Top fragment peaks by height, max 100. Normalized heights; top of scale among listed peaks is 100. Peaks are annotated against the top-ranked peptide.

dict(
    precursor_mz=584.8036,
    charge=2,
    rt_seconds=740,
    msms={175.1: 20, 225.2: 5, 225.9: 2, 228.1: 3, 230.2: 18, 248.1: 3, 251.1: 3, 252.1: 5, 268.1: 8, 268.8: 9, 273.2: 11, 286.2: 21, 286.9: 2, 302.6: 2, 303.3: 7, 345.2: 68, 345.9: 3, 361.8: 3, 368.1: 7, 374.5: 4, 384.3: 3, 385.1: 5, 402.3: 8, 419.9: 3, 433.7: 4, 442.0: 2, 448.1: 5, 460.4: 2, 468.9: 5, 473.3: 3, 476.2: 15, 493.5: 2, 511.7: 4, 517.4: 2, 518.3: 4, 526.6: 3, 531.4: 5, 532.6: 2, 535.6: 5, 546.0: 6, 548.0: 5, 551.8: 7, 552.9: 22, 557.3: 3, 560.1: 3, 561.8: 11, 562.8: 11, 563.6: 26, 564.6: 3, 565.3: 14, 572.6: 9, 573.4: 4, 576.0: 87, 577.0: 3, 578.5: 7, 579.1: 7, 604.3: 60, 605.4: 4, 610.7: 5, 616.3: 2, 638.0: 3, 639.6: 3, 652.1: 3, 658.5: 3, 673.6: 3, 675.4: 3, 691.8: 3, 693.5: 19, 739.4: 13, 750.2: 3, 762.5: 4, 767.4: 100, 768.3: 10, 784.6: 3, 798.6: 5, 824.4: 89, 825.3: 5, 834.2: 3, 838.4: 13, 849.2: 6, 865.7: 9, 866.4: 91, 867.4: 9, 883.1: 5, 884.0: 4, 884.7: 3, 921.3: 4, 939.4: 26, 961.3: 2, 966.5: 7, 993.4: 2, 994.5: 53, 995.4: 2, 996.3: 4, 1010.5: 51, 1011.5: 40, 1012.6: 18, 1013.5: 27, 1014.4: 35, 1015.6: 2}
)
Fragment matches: b4 767.4, b5 866.4, y6 824.4, parent-H2O 2+ 576.0, b1 345.2, b3 604.3, b6 994.5, y2-NH3 286.2, y1 175.1, y5 693.5, b2 476.2, y4 565.3, a4 739.4, a5 838.4, b4 isotope 768.3, b5 isotope 867.4, y3 402.3, y2 303.3, a6 966.5, a2 448.1, y6 isotope 825.3, b3 isotope 605.4, b6 isotope 995.4
Putative peptide: [+229.1629]-DMQYVQR
Match confidence: high
Mods: a TMT 6/10/11-plex tag on the N-terminus | Formula: C47[13C]4H82N13[15N]O15S | Monoisotopic mass: 1167.5909 Da | Mass error: +1.5 ppm | Residues whose order the peaks leave open: none

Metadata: Species in the dataset: Homo sapiens and Mus musculus. Sample details: material: sorted blood reticulocytes; method: TMT multiplexed, SPS-MS3 with FAIMS; fraction: BPRP fraction 10. Protease used: trypsin. The fragmentation method was CID. Fragment m/z values are accurate only to about 0.5.